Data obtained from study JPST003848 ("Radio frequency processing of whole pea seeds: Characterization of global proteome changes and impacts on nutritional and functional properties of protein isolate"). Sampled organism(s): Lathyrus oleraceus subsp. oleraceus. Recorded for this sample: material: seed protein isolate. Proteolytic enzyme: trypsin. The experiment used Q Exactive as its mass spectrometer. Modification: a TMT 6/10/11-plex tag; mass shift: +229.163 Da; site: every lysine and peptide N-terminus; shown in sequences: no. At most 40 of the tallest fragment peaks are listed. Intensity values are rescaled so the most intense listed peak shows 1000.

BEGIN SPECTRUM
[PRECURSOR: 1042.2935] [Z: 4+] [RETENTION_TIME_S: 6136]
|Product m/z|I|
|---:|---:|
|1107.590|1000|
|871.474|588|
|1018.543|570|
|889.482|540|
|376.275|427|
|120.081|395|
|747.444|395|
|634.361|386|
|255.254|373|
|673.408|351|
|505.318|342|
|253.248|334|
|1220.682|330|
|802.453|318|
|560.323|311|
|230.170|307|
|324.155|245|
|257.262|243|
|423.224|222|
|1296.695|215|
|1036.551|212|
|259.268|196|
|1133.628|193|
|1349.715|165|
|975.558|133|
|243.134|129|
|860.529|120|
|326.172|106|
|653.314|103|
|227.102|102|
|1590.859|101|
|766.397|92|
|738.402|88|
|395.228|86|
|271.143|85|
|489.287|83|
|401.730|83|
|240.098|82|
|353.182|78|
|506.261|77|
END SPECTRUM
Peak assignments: 376.275 -> y(1) +K, 505.318 -> y(2) +E, 634.361 -> y(3) +E, 747.444 -> y(4) +L, 860.529 -> y(5) +I, 975.558 -> y(6) +D, 1133.628 -> y(8) +SA, 1296.695 -> y(9) +Y, 489.287 -> b(3) +TAS, 560.323 -> b(4) +A, 673.408 -> b(5) +I, 802.453 -> b(6) +E, 889.482 -> b(7) +S, 1036.551 -> b(8) +F, 1107.590 -> b(9) +A, 1220.682 -> b(10) +L, 1349.715 -> b(11) +E, 1590.859 -> b(13) +QL, 871.474 -> b(7)-H2O, 1018.543 -> b(8)-H2O, 227.102 -> PE internal, 243.134 -> IE internal, 324.155 -> PPE internal, 326.172 -> PEV internal, 423.224 -> PPEV internal, 653.314 -> PPEVTE internal, 120.081 -> immonium F, 230.170 -> cleaved tag
Candidate peptides:
1) TASAIESFALEQLETNVAPPEVTELYSADILEEK: 90%
PTMs: only the fixed ones
Formula: C180[13C]8H299N39[15N]2O64
Monoisotopic mass: 4165.1612 Da
Precursor error: -3.9 ppm
Matched intensity: 82%
Cleavages seen: 18 of 33
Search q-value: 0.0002
Organism: Pisum sativum
Neutral mass: 4165.145 Da
Residues whose order the peaks leave open: T1-S3, Q12-L13, E14-L25, S27-A28